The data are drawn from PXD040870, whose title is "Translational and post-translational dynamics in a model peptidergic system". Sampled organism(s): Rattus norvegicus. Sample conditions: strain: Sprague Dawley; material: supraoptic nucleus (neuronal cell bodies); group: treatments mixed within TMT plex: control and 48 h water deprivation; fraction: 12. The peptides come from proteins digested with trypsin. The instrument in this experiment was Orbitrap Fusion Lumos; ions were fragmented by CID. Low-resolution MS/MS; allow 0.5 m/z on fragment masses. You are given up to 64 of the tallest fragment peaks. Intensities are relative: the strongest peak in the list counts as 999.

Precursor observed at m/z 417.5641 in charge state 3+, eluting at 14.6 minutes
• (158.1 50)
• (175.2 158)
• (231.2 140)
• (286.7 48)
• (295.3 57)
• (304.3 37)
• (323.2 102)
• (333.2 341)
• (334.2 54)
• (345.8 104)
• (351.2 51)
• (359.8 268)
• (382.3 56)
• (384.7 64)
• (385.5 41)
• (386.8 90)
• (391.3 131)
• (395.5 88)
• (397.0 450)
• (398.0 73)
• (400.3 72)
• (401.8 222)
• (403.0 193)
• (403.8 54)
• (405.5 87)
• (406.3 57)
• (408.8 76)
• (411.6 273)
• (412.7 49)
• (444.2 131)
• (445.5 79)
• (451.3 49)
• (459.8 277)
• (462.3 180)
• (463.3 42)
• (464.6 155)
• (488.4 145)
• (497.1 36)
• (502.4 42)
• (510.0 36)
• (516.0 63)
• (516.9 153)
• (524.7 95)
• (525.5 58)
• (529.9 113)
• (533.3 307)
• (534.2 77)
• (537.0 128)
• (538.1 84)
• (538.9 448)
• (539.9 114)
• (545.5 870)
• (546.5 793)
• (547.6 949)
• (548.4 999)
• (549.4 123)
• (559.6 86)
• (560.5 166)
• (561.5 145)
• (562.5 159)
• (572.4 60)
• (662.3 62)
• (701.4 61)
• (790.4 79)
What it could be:
1) (tmtpro)-RQEAEGTR (99%)
PTMs: a TMTpro tag on the N-terminus
Share of listed intensity explained: 27%
Bond coverage: 7 of 7
From protein: Amphiphysin (Amph, O08838)
Precursor neutral mass: 1249.670 Da
Assigned peaks: {"538.9": "b(7)^2", "333.2": "y(3)", "533.3": "y(5)", "459.8": "b(5)^2", "359.8": "b(3)^2", "462.3": "y(4)", "175.2": "y(1)", "488.4": "b(6)^2", "231.2": "b(1)^2", "529.9": "b(7)-18^2", "395.5": "b(4)^2", "790.4": "y(7)", "534.2": "y(5) M+1", "662.3": "y(6)", "701.4": "b(3)-17", "572.4": "b(2)-17", "295.3": "b(2)^2", "463.3": "y(4) M+1"}